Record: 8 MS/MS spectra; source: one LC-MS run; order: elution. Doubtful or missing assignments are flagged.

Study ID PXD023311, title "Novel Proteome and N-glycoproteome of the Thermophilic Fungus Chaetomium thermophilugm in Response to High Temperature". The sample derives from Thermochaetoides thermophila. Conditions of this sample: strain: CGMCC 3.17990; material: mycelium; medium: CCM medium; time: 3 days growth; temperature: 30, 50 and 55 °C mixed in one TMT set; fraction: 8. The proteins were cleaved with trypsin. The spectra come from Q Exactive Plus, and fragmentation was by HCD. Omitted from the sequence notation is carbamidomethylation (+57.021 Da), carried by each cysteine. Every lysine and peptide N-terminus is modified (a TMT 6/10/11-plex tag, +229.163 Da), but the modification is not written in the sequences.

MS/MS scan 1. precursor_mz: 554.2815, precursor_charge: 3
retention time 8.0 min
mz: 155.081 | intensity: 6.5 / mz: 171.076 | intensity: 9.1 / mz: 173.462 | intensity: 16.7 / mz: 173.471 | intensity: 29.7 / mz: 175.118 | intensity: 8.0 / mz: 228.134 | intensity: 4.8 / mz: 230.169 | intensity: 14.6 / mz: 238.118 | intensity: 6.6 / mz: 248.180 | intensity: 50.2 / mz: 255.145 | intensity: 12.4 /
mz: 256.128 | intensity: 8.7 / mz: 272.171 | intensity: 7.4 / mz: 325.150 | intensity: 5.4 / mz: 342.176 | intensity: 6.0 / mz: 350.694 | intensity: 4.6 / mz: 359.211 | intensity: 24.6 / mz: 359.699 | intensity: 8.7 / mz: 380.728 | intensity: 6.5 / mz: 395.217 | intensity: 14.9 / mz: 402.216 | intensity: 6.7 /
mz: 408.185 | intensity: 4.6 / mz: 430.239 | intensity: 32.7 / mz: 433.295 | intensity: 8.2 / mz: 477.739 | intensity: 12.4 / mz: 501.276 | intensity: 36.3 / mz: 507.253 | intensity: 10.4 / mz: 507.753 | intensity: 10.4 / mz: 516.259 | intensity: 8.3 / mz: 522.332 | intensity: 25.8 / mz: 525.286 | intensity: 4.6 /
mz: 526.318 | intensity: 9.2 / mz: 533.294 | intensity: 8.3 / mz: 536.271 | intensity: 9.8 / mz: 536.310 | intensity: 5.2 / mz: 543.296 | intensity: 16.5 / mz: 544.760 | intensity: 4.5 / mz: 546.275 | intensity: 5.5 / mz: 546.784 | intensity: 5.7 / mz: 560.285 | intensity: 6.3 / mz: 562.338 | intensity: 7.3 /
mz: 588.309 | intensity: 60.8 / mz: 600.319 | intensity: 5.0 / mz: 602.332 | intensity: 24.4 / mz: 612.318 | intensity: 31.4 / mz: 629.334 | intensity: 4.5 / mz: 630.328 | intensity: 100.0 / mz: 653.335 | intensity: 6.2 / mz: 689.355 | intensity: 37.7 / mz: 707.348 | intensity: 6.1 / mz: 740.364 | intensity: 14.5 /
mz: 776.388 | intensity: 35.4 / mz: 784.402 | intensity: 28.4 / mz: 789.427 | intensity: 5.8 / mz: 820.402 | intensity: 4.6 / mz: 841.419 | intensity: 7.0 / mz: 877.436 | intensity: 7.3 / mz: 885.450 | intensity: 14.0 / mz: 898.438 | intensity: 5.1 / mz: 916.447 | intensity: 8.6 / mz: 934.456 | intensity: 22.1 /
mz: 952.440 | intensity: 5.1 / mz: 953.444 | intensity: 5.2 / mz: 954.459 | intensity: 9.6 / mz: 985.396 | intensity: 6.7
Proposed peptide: EPSSPGTSTSAASPR
Confidence: confident, 99%
Other candidates: nothing close
Elemental formula: C65[13C]4H114N19[15N]O27 | Precursor error: -2.4 ppm | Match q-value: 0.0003 | Protein: Protein sip5 (CTHT_0046520, G0S9N4)
Peak labels:
155.081,internal PG
175.118,y1
230.169,intact tag
238.118,internal PGT-H2O
255.145,y2-NH3
256.128,internal PGT
272.171,y2
342.176,y3-NH3
359.211,b1
430.239,y4
501.276,y5
507.253,y11-H2O++
507.753,y11-H2O++ 13C
516.259,y11++
525.286,b3-H2O
543.296,b3
588.309,y6
602.332,a4
612.318,b4-H2O
630.328,b4
689.355,y7
776.388,y8
784.402,b6
877.436,y9
885.450,b7
916.447,y10-H2O
934.456,y10

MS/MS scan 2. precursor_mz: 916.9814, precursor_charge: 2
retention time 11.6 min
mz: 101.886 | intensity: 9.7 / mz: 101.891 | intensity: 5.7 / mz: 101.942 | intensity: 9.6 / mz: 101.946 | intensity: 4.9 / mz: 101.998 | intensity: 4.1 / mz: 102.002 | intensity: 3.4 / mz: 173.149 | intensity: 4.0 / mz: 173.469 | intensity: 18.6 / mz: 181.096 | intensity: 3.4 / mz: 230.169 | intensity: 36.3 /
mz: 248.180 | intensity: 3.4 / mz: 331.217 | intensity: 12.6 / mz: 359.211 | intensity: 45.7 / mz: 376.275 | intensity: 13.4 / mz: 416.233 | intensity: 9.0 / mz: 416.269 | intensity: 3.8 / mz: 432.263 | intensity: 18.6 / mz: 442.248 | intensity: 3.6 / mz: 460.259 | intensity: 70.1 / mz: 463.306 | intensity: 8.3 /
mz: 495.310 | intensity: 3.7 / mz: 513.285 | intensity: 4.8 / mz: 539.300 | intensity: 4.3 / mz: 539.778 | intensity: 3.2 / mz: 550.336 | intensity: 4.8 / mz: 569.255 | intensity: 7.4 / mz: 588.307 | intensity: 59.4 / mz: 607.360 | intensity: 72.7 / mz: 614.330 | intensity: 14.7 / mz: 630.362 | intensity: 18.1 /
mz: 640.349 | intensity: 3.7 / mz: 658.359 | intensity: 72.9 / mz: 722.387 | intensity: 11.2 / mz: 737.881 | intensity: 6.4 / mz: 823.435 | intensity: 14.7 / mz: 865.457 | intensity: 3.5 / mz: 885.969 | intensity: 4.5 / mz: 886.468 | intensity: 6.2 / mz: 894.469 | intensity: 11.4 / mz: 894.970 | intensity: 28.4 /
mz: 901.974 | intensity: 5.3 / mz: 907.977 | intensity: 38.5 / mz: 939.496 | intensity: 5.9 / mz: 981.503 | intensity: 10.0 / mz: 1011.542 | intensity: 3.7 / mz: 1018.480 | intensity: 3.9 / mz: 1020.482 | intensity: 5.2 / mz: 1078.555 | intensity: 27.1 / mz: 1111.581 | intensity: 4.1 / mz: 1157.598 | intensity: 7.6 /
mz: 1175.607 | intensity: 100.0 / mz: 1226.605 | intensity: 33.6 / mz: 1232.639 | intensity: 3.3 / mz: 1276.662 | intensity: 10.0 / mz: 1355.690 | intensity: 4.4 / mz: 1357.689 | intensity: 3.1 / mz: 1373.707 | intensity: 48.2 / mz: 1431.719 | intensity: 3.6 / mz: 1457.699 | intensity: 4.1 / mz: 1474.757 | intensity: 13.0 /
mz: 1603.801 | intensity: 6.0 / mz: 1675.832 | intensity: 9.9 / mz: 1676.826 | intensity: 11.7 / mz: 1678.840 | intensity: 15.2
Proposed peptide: ETPTPPSATDGSSK
Confidence: confident, 99%
Other candidates: nothing close
Elemental formula: C72[13C]8H131N17[15N]2O29 | Precursor error: -4.7 ppm | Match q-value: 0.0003 | Protein: Ribosomal protein/NADH dehydrogenase domain-containing protein (CTHT_0008640, G0S040)
Peak labels:
230.169,intact tag
331.217,a1
359.211,b1
376.275,y1
432.263,a2
442.248,b2-H2O
460.259,b2
463.306,y2
539.300,b3-H2O
539.778,y9++
550.336,y3
569.255,internal PPSATD
588.307,y10++
607.360,y4
630.362,a4
640.349,b4-H2O
658.359,b4
722.387,y5
737.881,y13++
823.435,y6
894.469,y7
907.977,precursor-H2O++
939.496,b7
981.503,y8
1078.555,y9
1111.581,b9
1157.598,y10-H2O
1175.607,y10
1226.605,b10
1276.662,y11
1355.690,y12-H2O
1373.707,y12
1457.699,b13
1474.757,y13

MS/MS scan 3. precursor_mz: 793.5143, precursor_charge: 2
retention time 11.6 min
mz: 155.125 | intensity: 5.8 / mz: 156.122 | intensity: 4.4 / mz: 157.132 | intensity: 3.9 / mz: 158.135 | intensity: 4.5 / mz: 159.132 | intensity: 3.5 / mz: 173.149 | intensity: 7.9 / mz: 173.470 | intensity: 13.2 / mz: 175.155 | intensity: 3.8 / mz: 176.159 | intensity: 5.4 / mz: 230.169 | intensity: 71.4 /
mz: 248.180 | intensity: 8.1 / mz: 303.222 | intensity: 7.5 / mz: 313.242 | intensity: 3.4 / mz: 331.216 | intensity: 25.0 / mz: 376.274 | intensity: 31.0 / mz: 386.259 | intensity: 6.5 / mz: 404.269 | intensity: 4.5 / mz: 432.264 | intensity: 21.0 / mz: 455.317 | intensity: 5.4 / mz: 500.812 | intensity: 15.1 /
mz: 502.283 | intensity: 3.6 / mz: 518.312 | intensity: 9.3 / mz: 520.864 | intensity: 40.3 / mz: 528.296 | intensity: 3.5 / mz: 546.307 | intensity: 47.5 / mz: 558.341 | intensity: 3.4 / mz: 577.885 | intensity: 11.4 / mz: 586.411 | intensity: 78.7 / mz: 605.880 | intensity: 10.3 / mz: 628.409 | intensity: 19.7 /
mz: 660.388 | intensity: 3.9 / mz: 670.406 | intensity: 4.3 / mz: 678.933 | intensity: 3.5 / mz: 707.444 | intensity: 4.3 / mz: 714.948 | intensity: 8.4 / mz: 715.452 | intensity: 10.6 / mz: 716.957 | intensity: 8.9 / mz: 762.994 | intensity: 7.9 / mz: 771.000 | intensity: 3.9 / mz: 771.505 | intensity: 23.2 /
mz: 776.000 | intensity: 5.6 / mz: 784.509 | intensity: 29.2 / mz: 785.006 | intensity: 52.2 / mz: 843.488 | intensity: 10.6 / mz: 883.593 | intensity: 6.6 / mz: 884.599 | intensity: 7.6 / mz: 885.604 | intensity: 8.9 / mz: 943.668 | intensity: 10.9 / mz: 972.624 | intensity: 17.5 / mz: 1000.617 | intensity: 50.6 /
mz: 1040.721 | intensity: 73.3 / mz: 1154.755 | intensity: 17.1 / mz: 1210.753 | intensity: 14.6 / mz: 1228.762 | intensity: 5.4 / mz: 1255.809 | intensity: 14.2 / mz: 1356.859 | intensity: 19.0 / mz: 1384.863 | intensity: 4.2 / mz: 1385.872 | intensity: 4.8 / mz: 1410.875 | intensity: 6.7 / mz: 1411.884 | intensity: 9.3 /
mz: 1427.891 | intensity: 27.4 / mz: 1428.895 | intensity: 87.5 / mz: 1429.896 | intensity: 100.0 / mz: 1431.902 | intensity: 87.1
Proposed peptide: TTNPKPLK
Confidence: confident, 99%
Other candidates: nothing close
Elemental formula: C64[13C]12H131N14[15N]3O18 | Precursor error: -2.0 ppm | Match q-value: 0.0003 | Protein: Branched-chain-amino-acid aminotransferase (CTHT_0042870, G0SAN1)
Peak labels:
230.169,intact tag
303.222,a1
331.216,b1
376.274,y1
404.269,a2
432.264,b2
455.317,internal PK
500.812,b5++
518.312,a3
520.864,y5++
528.296,b3-H2O
546.307,b3
577.885,y6++
586.411,y3
605.880,b7++
628.409,y7++
670.406,internal TNPK
784.509,precursor-H2O++
785.006,precursor-NH3++
943.668,y4
972.624,a5
1000.617,b5
1040.721,y5
1154.755,y6
1210.753,b7
1255.809,y7

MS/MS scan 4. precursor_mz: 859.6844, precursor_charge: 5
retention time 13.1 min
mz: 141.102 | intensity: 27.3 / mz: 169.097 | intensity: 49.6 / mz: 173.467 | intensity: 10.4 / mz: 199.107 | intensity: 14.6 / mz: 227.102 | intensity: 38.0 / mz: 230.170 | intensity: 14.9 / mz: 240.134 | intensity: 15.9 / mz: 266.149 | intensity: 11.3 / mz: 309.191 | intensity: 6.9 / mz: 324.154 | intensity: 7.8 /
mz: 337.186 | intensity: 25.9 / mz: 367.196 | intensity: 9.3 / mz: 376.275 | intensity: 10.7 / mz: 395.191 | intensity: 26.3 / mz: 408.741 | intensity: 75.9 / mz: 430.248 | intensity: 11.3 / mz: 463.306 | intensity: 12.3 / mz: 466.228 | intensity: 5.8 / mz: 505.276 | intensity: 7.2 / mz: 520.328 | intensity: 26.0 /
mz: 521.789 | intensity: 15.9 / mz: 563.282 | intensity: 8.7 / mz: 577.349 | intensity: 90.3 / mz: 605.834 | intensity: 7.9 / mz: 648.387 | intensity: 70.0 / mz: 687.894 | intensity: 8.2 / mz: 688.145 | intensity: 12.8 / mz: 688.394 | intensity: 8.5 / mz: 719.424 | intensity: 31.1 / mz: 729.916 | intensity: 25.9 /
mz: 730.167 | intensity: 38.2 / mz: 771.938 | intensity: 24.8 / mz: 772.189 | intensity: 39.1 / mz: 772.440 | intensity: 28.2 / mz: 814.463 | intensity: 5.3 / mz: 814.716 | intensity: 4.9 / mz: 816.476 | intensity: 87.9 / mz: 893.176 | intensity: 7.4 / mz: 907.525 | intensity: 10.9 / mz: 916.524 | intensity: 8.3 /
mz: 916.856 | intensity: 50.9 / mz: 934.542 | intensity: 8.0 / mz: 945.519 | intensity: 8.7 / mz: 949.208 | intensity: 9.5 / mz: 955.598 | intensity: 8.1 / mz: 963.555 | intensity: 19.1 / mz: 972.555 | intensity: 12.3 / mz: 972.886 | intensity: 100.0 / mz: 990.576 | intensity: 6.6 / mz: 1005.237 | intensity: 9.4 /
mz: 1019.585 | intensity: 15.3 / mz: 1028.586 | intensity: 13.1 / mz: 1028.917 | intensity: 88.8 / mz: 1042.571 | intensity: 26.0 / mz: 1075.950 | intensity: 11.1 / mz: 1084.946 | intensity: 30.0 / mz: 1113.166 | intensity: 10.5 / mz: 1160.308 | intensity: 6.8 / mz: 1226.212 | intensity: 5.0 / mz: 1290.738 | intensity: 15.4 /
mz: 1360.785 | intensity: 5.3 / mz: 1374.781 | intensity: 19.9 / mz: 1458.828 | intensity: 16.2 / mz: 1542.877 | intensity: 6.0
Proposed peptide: AEPAKPAEEEKKPEEPAPAPAPAPEPAAGGSK
Confidence: confident, 99%
Other candidates: nothing close
Elemental formula: C178[13C]20H318N41[15N]5O58 | Precursor error: -0.3 ppm | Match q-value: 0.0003 | Protein: Eukaryotic translation initiation factor 5B (CTHT_0029840, G0S8G9)
Peak labels:
141.102,internal PA-CO
169.097,internal PA
199.107,internal EP-CO
227.102,internal EP
230.170,intact tag
240.134,internal APA
266.149,internal PAP
324.154,internal PEP
337.186,internal PAPA
376.275,y1
395.191,internal EPAP
408.741,y7++
430.248,b2
463.306,y2
466.228,internal PEPAA
505.276,internal PAPAPA
520.328,y3
521.789,y9++
563.282,internal PAPAPE
577.349,y4
605.834,y11++
648.387,y5
719.424,y6
816.476,y7
893.176,b16+++
916.856,b17+++
934.542,b11++
945.519,y8
949.208,b18+++
955.598,b5
972.886,b19+++
1005.237,b20+++
1028.917,b21+++
1042.571,y9
1084.946,b23+++
1113.166,b12++
1160.308,b25+++
1226.212,b14++
1290.738,b15++
1374.781,b17++
1458.828,b19++
1542.877,b21++

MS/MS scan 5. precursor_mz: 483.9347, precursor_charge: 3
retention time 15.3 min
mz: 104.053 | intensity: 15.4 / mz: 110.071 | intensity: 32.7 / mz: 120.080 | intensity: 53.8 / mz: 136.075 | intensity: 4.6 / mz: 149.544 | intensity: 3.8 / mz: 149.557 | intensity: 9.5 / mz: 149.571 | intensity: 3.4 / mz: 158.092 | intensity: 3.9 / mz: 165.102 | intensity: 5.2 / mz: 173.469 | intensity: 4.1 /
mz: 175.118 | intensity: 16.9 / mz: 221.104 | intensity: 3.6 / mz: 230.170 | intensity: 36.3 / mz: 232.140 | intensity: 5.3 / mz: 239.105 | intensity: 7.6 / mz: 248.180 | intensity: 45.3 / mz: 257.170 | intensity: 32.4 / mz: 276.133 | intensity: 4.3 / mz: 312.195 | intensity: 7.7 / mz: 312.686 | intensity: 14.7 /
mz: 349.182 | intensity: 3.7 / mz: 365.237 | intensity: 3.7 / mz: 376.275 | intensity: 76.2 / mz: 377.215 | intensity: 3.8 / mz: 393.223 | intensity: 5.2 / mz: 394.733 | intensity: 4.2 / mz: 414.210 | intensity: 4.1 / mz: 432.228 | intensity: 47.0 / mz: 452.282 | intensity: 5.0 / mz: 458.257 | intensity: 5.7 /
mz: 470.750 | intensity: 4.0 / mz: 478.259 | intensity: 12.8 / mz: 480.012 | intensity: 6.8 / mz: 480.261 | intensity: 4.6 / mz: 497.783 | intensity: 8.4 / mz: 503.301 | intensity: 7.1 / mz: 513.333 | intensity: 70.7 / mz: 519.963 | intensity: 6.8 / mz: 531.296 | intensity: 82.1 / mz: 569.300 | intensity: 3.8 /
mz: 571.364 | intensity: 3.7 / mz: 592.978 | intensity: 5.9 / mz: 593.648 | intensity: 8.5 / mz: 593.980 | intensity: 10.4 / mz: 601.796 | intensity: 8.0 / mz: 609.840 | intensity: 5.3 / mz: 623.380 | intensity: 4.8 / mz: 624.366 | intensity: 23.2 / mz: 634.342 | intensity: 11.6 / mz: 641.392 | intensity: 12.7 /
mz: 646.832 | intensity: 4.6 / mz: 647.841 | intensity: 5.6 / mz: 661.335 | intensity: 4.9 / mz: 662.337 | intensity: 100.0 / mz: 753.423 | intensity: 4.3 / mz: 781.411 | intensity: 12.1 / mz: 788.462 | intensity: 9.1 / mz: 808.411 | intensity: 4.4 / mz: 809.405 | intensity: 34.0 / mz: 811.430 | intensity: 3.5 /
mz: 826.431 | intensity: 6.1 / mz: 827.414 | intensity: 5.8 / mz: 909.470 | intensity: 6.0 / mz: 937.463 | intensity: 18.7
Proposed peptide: SDVMFQHK
Confidence: confident, 99%
Other candidates: nothing close
Elemental formula: C59[13C]8H106N14[15N]2O17S | Precursor error: -2.0 ppm | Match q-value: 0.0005 | Protein: Transmembrane GTPase-like protein (CTHT_0026580, G0S6K9)
Peak labels:
104.053,imm. M
110.071,imm. H
120.080,imm. F
230.170,intact tag
257.170,y2++
276.133,internal FQ
312.686,y3-NH3++
376.275,y1
394.733,y4++
432.228,b2
478.259,precursor-NH3+++
503.301,a3
513.333,y2
531.296,b3
623.380,y3-H2O
624.366,y3-NH3
634.342,a4
641.392,y3
662.337,b4
781.411,a5
788.462,y4
809.405,b5
909.470,a6
937.463,b6

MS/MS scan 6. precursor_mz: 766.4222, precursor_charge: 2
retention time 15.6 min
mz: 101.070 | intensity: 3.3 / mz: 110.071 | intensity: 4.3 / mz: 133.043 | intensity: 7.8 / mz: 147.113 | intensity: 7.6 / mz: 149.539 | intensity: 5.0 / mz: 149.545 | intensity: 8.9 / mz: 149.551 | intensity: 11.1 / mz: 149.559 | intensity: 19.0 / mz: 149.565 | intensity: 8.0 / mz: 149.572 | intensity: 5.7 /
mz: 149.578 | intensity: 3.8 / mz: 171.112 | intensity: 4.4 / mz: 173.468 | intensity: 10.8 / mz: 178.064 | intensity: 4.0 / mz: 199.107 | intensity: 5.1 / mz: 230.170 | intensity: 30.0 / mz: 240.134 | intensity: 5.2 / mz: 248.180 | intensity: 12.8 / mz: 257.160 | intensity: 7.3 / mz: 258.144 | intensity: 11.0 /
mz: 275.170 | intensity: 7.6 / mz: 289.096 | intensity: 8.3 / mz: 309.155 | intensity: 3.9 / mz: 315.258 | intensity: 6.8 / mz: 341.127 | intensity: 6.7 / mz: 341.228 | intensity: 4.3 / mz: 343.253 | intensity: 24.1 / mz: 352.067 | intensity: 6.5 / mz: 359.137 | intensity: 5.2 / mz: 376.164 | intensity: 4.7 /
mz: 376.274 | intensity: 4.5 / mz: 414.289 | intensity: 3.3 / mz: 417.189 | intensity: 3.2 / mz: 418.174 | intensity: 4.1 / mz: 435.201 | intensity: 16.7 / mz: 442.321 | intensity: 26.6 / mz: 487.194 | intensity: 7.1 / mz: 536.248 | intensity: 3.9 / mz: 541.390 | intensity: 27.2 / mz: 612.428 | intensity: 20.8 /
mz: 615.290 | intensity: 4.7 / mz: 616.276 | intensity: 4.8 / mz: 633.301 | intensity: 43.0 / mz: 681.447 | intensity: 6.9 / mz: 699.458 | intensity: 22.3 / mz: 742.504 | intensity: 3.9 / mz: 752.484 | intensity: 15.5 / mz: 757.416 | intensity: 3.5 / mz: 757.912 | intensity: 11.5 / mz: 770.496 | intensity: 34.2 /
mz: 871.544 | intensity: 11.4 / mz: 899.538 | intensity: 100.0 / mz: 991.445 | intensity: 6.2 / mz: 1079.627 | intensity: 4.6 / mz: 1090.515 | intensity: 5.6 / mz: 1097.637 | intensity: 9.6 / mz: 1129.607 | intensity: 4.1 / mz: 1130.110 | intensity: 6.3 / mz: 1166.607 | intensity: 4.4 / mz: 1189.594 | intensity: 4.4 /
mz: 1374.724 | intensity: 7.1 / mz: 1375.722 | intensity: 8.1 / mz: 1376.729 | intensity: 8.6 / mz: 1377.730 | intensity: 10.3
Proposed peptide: LAMMQTHNK
Confidence: tentative, 40%
Other candidates: nothing close
Peak labels:
101.070,imm. Q
110.071,imm. H
230.170,intact tag
315.258,a1
343.253,b1
376.274,y1
414.289,b2
757.416,precursor-H2O++
757.912,precursor-NH3++
1189.594,y8

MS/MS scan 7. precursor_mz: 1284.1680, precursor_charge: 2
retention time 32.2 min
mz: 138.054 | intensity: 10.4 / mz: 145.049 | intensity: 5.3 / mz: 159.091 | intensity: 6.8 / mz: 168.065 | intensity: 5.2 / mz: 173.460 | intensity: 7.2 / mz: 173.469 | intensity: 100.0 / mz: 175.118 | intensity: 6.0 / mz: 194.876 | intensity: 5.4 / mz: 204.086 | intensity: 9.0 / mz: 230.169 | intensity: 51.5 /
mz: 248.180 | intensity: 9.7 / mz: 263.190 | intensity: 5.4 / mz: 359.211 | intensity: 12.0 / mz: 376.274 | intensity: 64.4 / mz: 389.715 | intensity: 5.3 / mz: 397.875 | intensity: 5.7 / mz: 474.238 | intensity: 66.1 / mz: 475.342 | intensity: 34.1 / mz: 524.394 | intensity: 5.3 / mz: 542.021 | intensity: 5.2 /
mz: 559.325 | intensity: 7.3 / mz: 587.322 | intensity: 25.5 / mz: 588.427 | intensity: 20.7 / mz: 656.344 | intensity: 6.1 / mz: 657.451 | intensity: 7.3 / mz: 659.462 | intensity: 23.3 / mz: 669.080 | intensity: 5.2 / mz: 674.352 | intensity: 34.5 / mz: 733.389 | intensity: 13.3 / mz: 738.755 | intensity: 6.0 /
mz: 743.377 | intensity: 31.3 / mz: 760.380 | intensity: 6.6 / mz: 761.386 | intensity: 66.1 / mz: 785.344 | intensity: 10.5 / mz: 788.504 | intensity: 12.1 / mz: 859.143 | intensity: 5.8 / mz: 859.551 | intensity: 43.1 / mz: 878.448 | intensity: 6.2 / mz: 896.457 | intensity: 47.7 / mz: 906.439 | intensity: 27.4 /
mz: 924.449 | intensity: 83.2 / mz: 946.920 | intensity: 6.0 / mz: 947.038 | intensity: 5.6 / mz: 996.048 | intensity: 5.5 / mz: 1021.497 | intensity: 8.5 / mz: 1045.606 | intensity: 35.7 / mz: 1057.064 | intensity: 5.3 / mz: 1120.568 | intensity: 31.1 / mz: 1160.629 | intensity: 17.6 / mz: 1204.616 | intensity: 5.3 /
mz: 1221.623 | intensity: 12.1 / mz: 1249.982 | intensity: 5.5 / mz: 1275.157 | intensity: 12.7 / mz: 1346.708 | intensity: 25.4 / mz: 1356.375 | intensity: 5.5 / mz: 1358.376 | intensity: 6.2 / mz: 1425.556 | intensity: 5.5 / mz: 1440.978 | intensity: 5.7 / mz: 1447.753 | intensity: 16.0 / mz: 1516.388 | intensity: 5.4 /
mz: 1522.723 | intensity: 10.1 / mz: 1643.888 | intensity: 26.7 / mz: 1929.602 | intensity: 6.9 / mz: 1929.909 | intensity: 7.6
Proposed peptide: EDLSSYPVTWDADAEALVK
Confidence: confident, 99%
Other candidates: nothing close
Elemental formula: C110[13C]8H181N23[15N]2O38 | Precursor error: +0.2 ppm | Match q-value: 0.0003 | Protein: Pantoate--beta-alanine ligase (CTHT_0031170, G0S4J3)
Peak labels:
159.091,imm. W
230.169,intact tag
359.211,b1
376.274,y1
474.238,b2
475.342,y2
559.325,a3
587.322,b3
588.427,y3
656.344,b4-H2O
659.462,y4
674.352,b4
733.389,a5
743.377,b5-H2O
761.386,b5
788.504,y5
896.457,a6
906.439,b6-H2O
924.449,b6
1021.497,b7
1045.606,y8
1120.568,b8
1160.629,y9
1221.623,b9
1275.157,precursor-H2O++
1346.708,y10
1447.753,y11
1522.723,b11
1643.888,y13

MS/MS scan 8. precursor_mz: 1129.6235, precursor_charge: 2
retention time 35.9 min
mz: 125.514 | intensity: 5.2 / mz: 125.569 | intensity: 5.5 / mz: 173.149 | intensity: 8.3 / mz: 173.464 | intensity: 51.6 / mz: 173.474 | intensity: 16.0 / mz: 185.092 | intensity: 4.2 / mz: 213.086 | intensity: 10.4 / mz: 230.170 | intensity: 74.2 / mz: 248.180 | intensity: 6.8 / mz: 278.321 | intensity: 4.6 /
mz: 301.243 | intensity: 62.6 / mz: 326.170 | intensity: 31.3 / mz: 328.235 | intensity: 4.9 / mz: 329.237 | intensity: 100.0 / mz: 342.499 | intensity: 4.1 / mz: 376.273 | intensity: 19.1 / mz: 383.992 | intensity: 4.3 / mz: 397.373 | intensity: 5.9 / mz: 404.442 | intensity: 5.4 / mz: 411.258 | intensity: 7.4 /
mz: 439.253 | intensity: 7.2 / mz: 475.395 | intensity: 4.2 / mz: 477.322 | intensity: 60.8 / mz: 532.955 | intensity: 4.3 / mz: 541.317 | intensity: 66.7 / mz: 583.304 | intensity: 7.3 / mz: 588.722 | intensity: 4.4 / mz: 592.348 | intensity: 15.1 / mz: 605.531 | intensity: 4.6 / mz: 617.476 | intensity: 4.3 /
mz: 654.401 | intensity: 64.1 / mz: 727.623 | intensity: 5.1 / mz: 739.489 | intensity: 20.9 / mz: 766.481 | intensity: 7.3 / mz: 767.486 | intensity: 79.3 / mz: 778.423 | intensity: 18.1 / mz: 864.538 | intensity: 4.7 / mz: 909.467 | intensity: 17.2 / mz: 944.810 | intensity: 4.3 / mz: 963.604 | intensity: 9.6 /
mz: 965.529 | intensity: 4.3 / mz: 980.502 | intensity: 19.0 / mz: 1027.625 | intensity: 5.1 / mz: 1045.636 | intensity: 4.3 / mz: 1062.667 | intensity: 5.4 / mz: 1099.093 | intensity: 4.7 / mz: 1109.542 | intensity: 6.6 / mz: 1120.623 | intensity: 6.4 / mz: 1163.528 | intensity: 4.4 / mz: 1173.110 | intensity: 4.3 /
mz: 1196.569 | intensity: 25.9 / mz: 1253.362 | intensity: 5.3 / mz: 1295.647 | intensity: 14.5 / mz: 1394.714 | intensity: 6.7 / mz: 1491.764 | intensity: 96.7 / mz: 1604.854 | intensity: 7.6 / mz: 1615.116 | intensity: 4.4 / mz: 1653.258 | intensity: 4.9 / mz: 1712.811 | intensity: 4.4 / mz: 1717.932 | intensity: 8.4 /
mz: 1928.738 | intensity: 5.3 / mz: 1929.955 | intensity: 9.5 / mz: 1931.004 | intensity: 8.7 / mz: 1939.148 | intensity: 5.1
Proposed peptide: VPDLIPVVSEAMWDTK
Confidence: confident, 99%
Other candidates: nothing close
Elemental formula: C98[13C]8H170N20[15N]2O29S | Precursor error: -4.8 ppm | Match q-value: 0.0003 | Protein: Elongation factor 3 (CTHT_0030910, G0S468)
Peak labels:
185.092,internal PD-CO
213.086,internal PD
230.170,intact tag
301.243,a1
326.170,internal PDL
329.237,b1
376.273,y1
439.253,internal PDLI
477.322,y2
541.317,b3
583.304,internal PVVSEA
592.348,y3
654.401,b4
739.489,a5
767.486,b5
778.423,y4
864.538,b6
909.467,y5
963.604,b7
980.502,y6
1062.667,b8
1109.542,y7
1120.623,precursor-H2O++
1196.569,y8
1295.647,y9
1394.714,y10
1491.764,y11
1604.854,y12
1717.932,y13